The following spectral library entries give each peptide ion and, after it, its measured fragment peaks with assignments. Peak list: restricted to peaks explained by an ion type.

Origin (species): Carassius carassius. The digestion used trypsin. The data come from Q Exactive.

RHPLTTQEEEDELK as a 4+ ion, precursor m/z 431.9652
252.6561 77 b4++
260.1959 422 y2+
294.1690 999 b2+
303.1788 114 b5++
353.7031 104 b6++
356.1087 101 EED-H2O internal
371.2283 107 y3-H2O+
374.1183 127 EED internal
389.2409 108 y3+
408.7249 77 b7-H2O++
417.7306 84 b7++
476.3083 795 a4+
482.2549 77 b8++
504.2602 265 y4+
504.3075 305 b4+
587.3428 252 b5-H2O+
605.3511 262 b5+
615.2968 333 y5-H2O+
633.3109 864 y5+
688.3896 789 b6-H2O+
706.3976 102 b6+
744.3431 275 y6-H2O+
762.3508 397 y6+
Confidence: 0.99